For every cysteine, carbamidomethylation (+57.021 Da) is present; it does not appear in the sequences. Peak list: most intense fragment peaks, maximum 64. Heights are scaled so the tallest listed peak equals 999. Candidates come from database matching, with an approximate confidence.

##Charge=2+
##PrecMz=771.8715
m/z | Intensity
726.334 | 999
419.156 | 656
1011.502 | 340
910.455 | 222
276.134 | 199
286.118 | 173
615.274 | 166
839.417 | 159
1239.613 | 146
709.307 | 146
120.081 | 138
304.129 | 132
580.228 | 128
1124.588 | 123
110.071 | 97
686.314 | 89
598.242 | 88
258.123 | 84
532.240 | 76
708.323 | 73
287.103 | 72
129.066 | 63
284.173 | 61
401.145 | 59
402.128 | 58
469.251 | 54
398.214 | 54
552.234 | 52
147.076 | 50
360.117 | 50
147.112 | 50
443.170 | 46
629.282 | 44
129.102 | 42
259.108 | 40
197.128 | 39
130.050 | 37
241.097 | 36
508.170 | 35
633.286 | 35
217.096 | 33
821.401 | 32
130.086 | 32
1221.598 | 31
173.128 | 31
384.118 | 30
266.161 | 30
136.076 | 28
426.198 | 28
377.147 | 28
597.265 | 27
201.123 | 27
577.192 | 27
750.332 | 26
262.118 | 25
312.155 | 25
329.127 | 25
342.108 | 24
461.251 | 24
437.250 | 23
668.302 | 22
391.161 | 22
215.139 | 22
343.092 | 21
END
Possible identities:
* (ac)-NFDLTAIPCANHK [0.80]
Precursor neutral mass: 1541.728 Da
Peaks accounted for:
immonium H: 110.07
immonium F: 120.08
a1: 129.07
y1-H2O: 129.10
y1-NH3: 130.09
y1: 147.11
internal LT-H2O: 197.13
internal LT: 215.14
y2-H2O: 266.16
a2: 276.13
y2: 284.17
b2-H2O: 286.12
b2-NH3: 287.10
b2: 304.13
internal PCA: 329.13
a3: 391.16
y3: 398.21
b3-H2O: 401.15
b3-NH3: 402.13
b3: 419.16
internal PCAN: 443.17
y4: 469.25
b4: 532.24
internal PCANH: 580.23
b5-H2O: 615.27
y5: 629.28
b5: 633.29
b6-H2O: 686.31
y6-NH3: 709.31
y6: 726.33
y7: 839.42
y8: 910.46
y9: 1011.50
y10: 1124.59
y11-H2O: 1221.60
y11: 1239.61

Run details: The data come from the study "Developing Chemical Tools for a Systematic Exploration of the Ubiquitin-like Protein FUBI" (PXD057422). The sample was obtained from Homo sapiens. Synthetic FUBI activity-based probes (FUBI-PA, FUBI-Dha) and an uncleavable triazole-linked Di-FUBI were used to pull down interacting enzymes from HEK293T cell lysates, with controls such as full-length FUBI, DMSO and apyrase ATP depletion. Protein digestion was performed with trypsin. Instrument = Orbitrap Exploris 480. Fragment peaks have been charge-reduced to 1+ wherever their charge could be determined.